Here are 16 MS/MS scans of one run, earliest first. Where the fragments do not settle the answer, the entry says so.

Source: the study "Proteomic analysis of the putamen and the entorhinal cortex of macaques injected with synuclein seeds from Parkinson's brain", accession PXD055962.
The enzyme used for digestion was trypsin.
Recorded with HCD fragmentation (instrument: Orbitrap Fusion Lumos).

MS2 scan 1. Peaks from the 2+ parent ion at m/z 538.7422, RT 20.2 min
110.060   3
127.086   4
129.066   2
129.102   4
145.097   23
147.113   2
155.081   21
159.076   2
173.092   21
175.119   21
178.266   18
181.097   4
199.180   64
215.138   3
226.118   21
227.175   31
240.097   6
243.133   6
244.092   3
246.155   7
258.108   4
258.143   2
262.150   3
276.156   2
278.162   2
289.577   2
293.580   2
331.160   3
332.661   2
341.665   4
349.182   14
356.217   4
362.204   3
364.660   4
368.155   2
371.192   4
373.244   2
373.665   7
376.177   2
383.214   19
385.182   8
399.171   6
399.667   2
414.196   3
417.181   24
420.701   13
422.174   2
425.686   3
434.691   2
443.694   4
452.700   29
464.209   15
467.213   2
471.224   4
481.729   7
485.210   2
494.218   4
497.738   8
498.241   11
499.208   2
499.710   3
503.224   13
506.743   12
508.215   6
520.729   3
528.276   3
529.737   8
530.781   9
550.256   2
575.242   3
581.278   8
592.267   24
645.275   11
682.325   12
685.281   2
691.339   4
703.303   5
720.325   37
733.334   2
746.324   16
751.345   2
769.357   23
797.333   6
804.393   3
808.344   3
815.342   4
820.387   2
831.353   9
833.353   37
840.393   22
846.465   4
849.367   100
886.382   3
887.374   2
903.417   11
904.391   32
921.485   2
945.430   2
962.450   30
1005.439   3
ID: ATASTM[+15.9949]DHAR - 0.99
Matched peaks:
* 145.097 = a2
* 155.081 = b2-H2O
* 173.092 = b2
* 175.119 = y1
* 226.118 = b3-H2O
* 246.155 = y2
* 331.160 = b4
* 341.665 = y6-CH4SO++
* 364.660 = y6-H2O++
* 373.665 = y6++
* 383.214 = y3
* 385.182 = y7-CH4SO++
* 414.196 = b5-H2O
* 417.181 = y7++
* 420.701 = y8-CH4SO++
* 443.694 = y8-H2O++
* 452.700 = y8++
* 471.224 = y9-CH4SO++
* 494.218 = y9-H2O++
* 498.241 = y4
* 503.224 = y9++
* 506.743 = precursor-CH4SO++
* 529.737 = precursor-H2O++
* 581.278 = y5-CH4SO
* 645.275 = y5
* 682.325 = y6-CH4SO
* 746.324 = y6
* 769.357 = y7-CH4SO
* 815.342 = y7-H2O
* 833.353 = y7
* 840.393 = y8-CH4SO
* 886.382 = y8-H2O
* 904.391 = y8
* 1005.439 = y9

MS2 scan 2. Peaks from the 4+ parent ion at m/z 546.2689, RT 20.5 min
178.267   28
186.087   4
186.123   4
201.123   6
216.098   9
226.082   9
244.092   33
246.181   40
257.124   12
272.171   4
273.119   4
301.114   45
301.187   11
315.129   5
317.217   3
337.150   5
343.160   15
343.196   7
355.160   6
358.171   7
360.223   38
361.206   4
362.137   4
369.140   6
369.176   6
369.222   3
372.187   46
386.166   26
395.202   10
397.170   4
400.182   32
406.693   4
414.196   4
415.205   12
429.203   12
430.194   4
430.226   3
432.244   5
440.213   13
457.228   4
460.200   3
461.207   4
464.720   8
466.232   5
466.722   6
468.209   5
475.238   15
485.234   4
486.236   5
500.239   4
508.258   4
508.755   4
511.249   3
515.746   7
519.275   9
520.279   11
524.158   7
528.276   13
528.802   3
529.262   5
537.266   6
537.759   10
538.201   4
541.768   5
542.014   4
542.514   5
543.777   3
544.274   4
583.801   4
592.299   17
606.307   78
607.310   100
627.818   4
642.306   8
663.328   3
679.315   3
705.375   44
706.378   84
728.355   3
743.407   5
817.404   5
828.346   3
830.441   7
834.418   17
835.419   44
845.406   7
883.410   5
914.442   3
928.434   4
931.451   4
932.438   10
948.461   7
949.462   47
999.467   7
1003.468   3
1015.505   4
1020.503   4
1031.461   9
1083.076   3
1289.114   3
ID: KGEGTTATE[-18.0106]AAPATGSKPDEPGK - 0.20; or KGEGT[-18.0106]TATEAAPATGSKPDEPGK - 0.15; or KGEGTT[-18.0106]ATEAAPATGSKPDEPGK - 0.15; or KGEGTTAT[-18.0106]EAAPATGSKPDEPGK - 0.15
Localization is not certain.
Matched peaks (top candidate):
* 186.123 = b2
* 301.187 = y3
* 355.160 = b4-NH3
* 372.187 = b4
* 395.202 = y12+++
* 429.203 = b9++
* 430.226 = y4
* 464.720 = b10++
* 500.239 = b11++
* 508.258 = y10++
* 508.755 = y10++ isotope
* 541.768 = precursor-H2O++++
* 542.014 = precursor-NH3++++
* 543.777 = y11++
* 544.274 = y11++ isotope
* 592.299 = y12++
* 627.818 = y13++
* 642.306 = y6
* 663.328 = b15++
* 679.315 = b22+++
* 728.355 = b8-H2O
* 914.442 = y9
* 928.434 = b10
* 932.438 = b20-H2O++
* 999.467 = b11
* 1015.505 = y10

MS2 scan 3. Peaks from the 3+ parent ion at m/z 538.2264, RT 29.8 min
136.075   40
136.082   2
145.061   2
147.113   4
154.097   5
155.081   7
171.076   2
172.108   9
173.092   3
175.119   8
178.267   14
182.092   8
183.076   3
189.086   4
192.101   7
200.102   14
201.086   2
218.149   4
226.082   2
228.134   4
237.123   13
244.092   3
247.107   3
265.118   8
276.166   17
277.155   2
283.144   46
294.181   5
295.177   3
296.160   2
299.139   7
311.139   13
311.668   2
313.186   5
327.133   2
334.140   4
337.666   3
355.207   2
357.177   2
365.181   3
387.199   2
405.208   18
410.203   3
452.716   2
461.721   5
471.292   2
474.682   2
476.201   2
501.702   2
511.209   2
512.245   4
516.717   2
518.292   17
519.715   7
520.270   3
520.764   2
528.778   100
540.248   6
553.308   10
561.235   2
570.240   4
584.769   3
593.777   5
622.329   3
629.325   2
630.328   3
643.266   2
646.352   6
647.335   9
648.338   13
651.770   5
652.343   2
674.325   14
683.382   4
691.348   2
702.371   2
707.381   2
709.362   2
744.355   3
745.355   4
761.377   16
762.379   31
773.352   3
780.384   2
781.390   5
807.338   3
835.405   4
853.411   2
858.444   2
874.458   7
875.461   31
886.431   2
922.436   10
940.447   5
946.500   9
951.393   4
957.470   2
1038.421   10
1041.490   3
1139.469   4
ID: FYYTSGSSS[+79.9663]PTHAK - 0.95
Matched peaks:
* 136.075 = imm Y
* 147.113 = y1
* 218.149 = y2
* 277.155 = y5++
* 283.144 = a2
* 311.139 = b2
* 311.668 = y6-H3PO4++
* 355.207 = y3
* 476.201 = y9++
* 519.715 = y10++
* 553.308 = y5
* 561.235 = y11-H2O++
* 570.240 = y11++
* 622.329 = y6-H3PO4
* 651.770 = y12++
* 709.362 = y7-H3PO4
* 807.338 = y7
* 853.411 = y9-H3PO4
* 940.447 = y10-H3PO4
* 951.393 = y9
* 1038.421 = y10
* 1041.490 = y11-H3PO4
* 1139.469 = y11

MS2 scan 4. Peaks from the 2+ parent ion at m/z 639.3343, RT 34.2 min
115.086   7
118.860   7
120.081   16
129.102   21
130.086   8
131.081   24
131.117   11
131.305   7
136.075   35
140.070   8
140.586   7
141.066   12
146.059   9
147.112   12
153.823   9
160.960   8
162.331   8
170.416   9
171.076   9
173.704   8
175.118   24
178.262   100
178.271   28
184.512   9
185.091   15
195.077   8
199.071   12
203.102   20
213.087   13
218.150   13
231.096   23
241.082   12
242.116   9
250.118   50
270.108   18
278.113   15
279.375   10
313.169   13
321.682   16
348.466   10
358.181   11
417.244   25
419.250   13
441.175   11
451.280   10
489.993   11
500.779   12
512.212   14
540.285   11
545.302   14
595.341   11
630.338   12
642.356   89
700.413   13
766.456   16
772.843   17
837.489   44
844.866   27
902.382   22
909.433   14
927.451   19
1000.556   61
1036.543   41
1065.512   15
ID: NYYALLHQQK - 0.99
Matched peaks:
* 129.102 = y1-H2O
* 130.086 = y1-NH3
* 136.075 = imm Y
* 147.112 = y1
* 250.118 = a2
* 278.113 = b2
* 419.250 = y7++
* 441.175 = b3
* 500.779 = y8++
* 512.212 = b4
* 540.285 = y4
* 766.456 = y6
* 837.489 = y7
* 1000.556 = y8

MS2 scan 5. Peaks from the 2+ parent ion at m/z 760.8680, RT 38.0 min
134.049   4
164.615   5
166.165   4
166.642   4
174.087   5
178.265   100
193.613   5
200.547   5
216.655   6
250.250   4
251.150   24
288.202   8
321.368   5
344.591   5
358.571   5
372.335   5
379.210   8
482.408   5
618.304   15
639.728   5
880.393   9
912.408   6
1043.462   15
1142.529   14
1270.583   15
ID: LHQVYFDAPTC[+57.0215]R[+14.0157] - 0.35
Matched peaks:
* 251.150 = b2
* 379.210 = b3
* 618.304 = y5
* 880.393 = y7
* 1043.462 = y8
* 1142.529 = y9
* 1270.583 = y10

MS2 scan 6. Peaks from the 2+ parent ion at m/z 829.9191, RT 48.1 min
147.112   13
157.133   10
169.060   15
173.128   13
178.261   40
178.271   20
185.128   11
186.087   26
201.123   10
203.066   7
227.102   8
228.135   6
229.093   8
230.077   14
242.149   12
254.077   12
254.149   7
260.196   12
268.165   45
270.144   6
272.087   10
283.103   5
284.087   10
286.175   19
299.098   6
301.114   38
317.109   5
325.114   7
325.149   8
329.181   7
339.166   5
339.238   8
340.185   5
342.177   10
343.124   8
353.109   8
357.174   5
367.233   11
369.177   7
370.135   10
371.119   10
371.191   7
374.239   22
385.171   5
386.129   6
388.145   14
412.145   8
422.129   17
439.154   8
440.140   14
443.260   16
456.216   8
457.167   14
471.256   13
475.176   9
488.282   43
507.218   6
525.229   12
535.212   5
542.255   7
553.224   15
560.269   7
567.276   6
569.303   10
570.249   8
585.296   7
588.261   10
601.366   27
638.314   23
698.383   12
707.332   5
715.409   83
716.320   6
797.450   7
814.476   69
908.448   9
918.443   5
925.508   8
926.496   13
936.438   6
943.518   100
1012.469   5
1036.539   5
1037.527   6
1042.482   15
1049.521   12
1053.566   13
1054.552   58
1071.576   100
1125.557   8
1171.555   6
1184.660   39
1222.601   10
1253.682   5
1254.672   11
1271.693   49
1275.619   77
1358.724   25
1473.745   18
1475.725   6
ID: ANDSSLQEVNLNNIK - 0.75
Matched peaks:
* 147.112 = y1
* 169.060 = b2-NH3
* 173.128 = int SL-CO
* 186.087 = b2
* 201.123 = int SL
* 203.066 = int DS
* 228.135 = int NL
* 229.093 = int NN
* 230.077 = int ND
* 242.149 = int LQ
* 260.196 = y2
* 283.103 = b3-H2O
* 284.087 = b3-NH3
* 299.098 = int NDS-H2O
* 301.114 = b3
* 317.109 = int NDS
* 329.181 = int SLQ
* 339.166 = int QEV-H2O
* 342.177 = int NLN
* 357.174 = int QEV
* 370.135 = b4-H2O
* 371.119 = b4-NH3
* 371.191 = int LQE
* 374.239 = y3
* 388.145 = b4
* 456.216 = int NLNN
* 457.167 = b5-H2O
* 471.256 = y4-NH3
* 475.176 = b5
* 488.282 = y4
* 560.269 = a6
* 570.249 = b6-H2O
* 588.261 = b6
* 601.366 = y5
* 698.383 = y6-NH3
* 715.409 = y6
* 716.320 = b7
* 797.450 = y7-NH3
* 814.476 = y7
* 925.508 = y8-H2O
* 926.496 = y8-NH3
* 943.518 = y8
* 1053.566 = y9-H2O
* 1054.552 = y9-NH3
* 1071.576 = y9
* 1171.555 = b11
* 1184.660 = y10
* 1253.682 = y11-H2O
* 1254.672 = y11-NH3
* 1271.693 = y11
* 1358.724 = y12
* 1473.745 = y13

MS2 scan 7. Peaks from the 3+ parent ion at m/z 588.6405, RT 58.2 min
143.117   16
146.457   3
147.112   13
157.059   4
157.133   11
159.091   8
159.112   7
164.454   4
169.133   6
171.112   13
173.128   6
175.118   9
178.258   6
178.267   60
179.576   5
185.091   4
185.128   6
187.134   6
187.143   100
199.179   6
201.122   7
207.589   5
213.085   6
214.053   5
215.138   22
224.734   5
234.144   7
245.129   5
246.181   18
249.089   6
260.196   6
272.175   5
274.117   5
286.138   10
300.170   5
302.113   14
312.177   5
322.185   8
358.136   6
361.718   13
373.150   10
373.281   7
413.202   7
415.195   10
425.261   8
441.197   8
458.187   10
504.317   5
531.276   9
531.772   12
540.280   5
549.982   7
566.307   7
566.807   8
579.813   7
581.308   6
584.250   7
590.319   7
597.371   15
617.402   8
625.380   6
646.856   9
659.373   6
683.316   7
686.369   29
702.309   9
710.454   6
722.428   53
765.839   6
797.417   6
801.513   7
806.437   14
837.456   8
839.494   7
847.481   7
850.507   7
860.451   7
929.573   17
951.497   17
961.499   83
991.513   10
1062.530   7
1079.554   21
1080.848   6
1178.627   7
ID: unassigned

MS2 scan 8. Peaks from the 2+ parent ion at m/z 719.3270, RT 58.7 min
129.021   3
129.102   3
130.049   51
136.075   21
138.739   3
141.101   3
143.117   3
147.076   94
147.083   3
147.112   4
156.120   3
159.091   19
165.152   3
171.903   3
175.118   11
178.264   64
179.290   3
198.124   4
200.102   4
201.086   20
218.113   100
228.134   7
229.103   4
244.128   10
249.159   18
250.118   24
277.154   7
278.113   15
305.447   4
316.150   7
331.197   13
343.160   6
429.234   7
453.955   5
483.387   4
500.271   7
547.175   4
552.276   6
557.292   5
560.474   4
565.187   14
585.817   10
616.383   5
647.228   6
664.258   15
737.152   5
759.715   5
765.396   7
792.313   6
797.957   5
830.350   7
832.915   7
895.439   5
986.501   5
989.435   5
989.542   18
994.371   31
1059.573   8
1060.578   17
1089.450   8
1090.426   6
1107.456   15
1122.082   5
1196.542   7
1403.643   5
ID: NYDGDVQSDILAQ - 0.99
Matched peaks:
* 130.049 = y1-NH3
* 136.075 = imm Y
* 147.076 = y1
* 200.102 = y2-H2O
* 201.086 = y2-NH3
* 218.113 = y2
* 228.134 = int VQ
* 250.118 = a2
* 278.113 = b2
* 316.150 = int SDI
* 331.197 = y3
* 343.160 = int DVQ
* 429.234 = int SDIL
* 547.175 = b5-H2O
* 565.187 = b5
* 647.228 = b6-NH3
* 664.258 = b6
* 792.313 = b7
* 994.371 = b9
* 1089.450 = b10-H2O
* 1090.426 = b10-NH3
* 1107.456 = b10

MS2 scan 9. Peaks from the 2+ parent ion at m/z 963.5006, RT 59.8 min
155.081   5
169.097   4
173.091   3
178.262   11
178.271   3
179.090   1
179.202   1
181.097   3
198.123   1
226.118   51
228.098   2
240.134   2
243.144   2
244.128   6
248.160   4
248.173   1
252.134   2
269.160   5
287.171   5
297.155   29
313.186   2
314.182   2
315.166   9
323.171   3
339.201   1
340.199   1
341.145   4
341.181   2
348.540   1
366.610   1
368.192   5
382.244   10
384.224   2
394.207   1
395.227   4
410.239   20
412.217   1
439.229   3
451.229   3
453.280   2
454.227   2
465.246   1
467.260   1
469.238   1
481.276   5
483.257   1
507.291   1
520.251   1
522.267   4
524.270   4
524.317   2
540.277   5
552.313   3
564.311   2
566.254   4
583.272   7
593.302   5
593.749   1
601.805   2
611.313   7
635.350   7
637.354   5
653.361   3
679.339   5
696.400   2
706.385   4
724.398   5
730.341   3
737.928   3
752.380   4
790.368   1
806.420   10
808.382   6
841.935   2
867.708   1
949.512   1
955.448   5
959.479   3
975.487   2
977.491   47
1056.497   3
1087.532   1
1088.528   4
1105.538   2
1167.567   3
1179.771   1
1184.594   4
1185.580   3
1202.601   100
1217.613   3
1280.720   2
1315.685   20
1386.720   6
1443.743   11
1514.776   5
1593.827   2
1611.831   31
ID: ATAAPAGALPQPQDLEFTK - 0.75
Matched peaks:
* 155.081 = b2-H2O
* 169.097 = int AP
* 173.091 = b2
* 226.118 = b3-H2O
* 240.134 = int AAP
* 244.128 = b3
* 248.160 = y2
* 287.171 = a4
* 297.155 = b4-H2O
* 313.186 = int AGAL
* 315.166 = b4
* 323.171 = int PQP
* 339.201 = int LPQ
* 341.145 = int PQD
* 341.181 = int TAAP
* 384.224 = a5
* 394.207 = b5-H2O
* 395.227 = y3
* 410.239 = int ALPQ
* 412.217 = b5
* 451.229 = int PQPQ
* 454.227 = int PQDL
* 465.246 = b6-H2O
* 483.257 = b6
* 507.291 = int PAGALP
* 522.267 = b7-H2O
* 524.270 = y4
* 540.277 = b7
* 566.254 = int PQPQD
* 583.272 = int PQDLE
* 593.302 = b8-H2O
* 601.805 = y10++
* 611.313 = b8
* 637.354 = y5
* 679.339 = int PQPQDL
* 696.400 = a9
* 706.385 = b9-H2O
* 724.398 = b9
* 730.341 = int PQDLEF
* 752.380 = y6
* 806.420 = y15++
* 841.935 = y16++
* 949.512 = b11
* 959.479 = y8-H2O
* 977.491 = y8
* 1087.532 = y9-H2O
* 1088.528 = y9-NH3
* 1184.594 = y10-H2O
* 1185.580 = y10-NH3
* 1202.601 = y10
* 1315.685 = y11
* 1386.720 = y12
* 1443.743 = y13
* 1514.776 = y14
* 1593.827 = y15-H2O
* 1611.831 = y15

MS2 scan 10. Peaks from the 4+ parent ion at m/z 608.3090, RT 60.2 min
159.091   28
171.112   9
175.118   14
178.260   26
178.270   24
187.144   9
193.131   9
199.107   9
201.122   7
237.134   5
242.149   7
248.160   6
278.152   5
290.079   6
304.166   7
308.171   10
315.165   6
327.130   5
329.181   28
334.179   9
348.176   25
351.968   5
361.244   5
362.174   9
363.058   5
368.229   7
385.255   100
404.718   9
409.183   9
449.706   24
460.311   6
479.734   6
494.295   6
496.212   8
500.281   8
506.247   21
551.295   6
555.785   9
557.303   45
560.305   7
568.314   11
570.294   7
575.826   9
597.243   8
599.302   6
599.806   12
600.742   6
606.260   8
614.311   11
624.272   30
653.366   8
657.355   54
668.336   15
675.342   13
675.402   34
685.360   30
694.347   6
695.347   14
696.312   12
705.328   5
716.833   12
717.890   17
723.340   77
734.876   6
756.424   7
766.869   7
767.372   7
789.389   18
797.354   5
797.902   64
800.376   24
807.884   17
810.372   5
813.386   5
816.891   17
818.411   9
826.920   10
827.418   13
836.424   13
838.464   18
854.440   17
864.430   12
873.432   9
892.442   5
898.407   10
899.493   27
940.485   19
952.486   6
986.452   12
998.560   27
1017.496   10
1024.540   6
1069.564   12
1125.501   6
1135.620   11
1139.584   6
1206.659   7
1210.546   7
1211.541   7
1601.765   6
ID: DVH[+57.0215]SQVIC[+57.0215]EVAHVTLQGDPLR - 0.55; or [+57.0215]-DVHSQVIC[+57.0215]EVAHVTLQGDPLR - 0.10; or D[+57.0215]VHSQVIC[+57.0215]EVAHVTLQGDPLR - 0.05
Localization is not certain.
Matched peaks (top candidate):
* 171.112 = int VA
* 175.118 = y1
* 193.131 = y3++
* 201.122 = int VT
* 237.134 = int HV
* 242.149 = int LQ
* 290.079 = int C[+57.0215]E
* 308.171 = int VAH
* 315.165 = int SQV
* 334.179 = y6-H2O++
* 362.174 = b6++
* 368.229 = y3-NH3
* 385.255 = y3
* 409.183 = b3
* 496.212 = b4
* 500.281 = y4
* 557.303 = y5
* 568.314 = y10++
* 606.260 = b5-H2O
* 624.272 = b5
* 653.366 = y12++
* 668.336 = y6-NH3
* 685.360 = y6
* 695.347 = a6
* 705.328 = b6-H2O
* 716.833 = b12++
* 717.890 = y13++
* 723.340 = b6
* 789.389 = y14-NH3++
* 797.902 = y14++
* 807.884 = b14-H2O++
* 816.891 = b14++
* 818.411 = b7-H2O
* 836.424 = b7
* 854.440 = y15++
* 864.430 = b15-H2O++
* 873.432 = b15++
* 899.493 = y8
* 998.560 = y9
* 1125.501 = b9
* 1135.620 = y10
* 1206.659 = y11

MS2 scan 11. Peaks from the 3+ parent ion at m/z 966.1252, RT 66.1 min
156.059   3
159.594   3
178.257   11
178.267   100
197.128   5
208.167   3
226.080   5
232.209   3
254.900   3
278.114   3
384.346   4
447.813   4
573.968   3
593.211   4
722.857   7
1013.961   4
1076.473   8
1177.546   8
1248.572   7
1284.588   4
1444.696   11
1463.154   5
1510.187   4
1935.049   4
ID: unassigned

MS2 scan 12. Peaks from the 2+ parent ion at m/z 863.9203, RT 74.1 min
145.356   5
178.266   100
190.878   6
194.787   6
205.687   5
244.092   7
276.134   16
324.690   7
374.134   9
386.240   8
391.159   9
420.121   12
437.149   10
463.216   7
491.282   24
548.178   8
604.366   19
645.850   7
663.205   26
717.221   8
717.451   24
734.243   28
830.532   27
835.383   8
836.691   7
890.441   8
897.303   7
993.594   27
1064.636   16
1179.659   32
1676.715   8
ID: C[+39.9949]EFQDAYILLSEKK - 0.70
Matched peaks:
* 244.092 = int QD
* 276.134 = int FQ
* 386.240 = y3-H2O
* 391.159 = int FQD
* 420.121 = b3
* 463.216 = int DAYI
* 491.282 = y4
* 548.178 = b4
* 604.366 = y5
* 645.850 = y11-NH3++
* 663.205 = b5
* 717.221 = b6-NH3
* 717.451 = y6
* 734.243 = b6
* 830.532 = y7
* 897.303 = b7
* 993.594 = y8
* 1064.636 = y9
* 1179.659 = y10

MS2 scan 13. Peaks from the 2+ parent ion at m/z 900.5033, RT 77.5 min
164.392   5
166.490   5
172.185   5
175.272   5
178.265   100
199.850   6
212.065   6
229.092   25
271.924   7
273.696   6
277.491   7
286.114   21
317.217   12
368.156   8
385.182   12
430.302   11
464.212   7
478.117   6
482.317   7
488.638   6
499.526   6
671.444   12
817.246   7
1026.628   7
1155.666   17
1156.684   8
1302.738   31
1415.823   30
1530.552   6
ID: unassigned

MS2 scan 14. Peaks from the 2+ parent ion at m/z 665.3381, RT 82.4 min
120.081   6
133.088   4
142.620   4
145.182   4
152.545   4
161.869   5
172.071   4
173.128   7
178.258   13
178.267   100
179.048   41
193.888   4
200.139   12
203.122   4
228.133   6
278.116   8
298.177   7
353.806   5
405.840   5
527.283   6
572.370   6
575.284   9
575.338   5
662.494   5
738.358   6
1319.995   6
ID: NLLDIDAPVTVC[+57.0215] - 0.85
Matched peaks:
* 179.048 = y1
* 200.139 = a2
* 228.133 = b2
* 278.116 = y2
* 298.177 = int PVT
* 575.284 = y5
* 738.358 = b7-NH3

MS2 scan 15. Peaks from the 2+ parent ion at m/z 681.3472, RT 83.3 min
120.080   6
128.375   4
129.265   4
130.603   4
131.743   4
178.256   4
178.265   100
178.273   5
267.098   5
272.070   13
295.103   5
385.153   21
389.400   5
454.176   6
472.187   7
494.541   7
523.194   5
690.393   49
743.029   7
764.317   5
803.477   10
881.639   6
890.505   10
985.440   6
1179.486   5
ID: C[+57.0215]Q[-17.0265]LSSLPGTIFR - 0.40
Matched peaks:
* 120.080 = imm F
* 272.070 = b2
* 385.153 = b3
* 454.176 = b4-H2O
* 472.187 = b4
* 690.393 = y6
* 803.477 = y7
* 890.505 = y8

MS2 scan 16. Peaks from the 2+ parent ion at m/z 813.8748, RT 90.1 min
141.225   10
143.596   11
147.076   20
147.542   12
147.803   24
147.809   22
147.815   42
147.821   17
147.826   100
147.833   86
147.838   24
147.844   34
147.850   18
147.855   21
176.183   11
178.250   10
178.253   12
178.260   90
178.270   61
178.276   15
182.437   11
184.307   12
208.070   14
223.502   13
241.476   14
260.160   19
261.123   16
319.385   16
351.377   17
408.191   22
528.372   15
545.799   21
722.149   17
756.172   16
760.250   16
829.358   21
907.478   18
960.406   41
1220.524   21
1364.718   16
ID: HNIMDFAMPYFIQ - 0.85
Matched peaks:
* 147.076 = y1
* 260.160 = y2
* 829.358 = b7
* 960.406 = b8
* 1220.524 = b10